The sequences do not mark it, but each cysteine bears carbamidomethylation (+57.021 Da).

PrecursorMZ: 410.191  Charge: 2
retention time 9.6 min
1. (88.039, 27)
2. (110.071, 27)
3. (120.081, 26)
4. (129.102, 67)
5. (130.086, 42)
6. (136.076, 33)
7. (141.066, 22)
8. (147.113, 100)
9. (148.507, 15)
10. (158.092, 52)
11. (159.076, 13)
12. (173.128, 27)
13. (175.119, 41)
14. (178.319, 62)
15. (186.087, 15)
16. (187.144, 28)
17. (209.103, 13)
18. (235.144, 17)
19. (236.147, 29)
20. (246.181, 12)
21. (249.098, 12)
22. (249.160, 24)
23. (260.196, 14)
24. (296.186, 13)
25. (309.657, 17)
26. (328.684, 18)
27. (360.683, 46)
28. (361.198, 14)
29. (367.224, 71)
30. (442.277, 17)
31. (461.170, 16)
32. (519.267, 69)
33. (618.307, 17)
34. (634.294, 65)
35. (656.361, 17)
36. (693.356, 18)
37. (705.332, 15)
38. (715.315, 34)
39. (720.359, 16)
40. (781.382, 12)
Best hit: NADGTWR
Estimated confidence: 99%
Modified residues: none
Matched intensity: 25%
Bonds covered: 5 of 6
Measured neutral mass: 818.367 Da
Interpreted peaks:
D immonium 88.039
a2+ 158.092
y1+ 175.119
b2+ 186.087
y2+ 361.198
y4+ 519.267
y5+ 634.294
y6+ 705.332

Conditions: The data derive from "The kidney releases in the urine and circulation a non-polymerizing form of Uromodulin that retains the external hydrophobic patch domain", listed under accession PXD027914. Sample details: organism: Homo sapiens; method: Orbitrap Fusion Lumos, trypsin digest, EThcD. Protease for the digest: trypsin. How were the ions fragmented? By HCD.